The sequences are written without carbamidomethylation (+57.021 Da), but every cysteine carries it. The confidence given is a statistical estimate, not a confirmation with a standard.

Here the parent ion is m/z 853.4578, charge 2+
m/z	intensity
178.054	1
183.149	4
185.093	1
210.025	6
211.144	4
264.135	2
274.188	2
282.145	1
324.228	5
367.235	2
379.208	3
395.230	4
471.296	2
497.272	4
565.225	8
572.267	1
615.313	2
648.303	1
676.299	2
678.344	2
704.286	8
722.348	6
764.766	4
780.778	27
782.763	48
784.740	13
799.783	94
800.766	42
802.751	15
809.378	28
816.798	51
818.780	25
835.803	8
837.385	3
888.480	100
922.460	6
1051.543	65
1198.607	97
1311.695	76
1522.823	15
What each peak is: [(183.15, "internal-PI-CO"), (185.09, "b(2)"), (211.14, "internal-PI"), (264.14, "b(3)-H2O"), (274.19, "y(2)"), (282.15, "b(3)"), (324.23, "internal-PIL"), (367.24, "a(4)"), (395.23, "b(4)"), (471.30, "internal-PILF"), (678.34, "y(6)"), (888.48, "y(8)"), (1051.54, "y(9)"), (1198.61, "y(10)"), (1311.70, "y(11)")]
Interpretation: PSPILFYPISSTEVR
ID confidence: 99%
Mods: none; Formula: C80H124N18O23; Calculated mass: 1704.9087 Da; Error: -4.5 ppm; Cleavages seen: 8 of 14; Species: Chlamydomonas reinhardtii; Order taken from the database: P1-S2, P8-I9, S10-E13, V14-R15

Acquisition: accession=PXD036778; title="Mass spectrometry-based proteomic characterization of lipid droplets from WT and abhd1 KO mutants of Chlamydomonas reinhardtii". Sample from Chlamydomonas reinhardtii. Lipid droplets were isolated from nitrogen-starved Chlamydomonas reinhardtii wild type and two abhd1 insertional knockout mutants. Label-free proteomics compares the LD protein composition between the mutants and wild type, with three replicates each. The sample: material: isolated lipid droplets; treatment: nitrogen starvation; genotype: wild type. The digest was prepared with trypsin. Analysis was carried out on Q Exactive HF.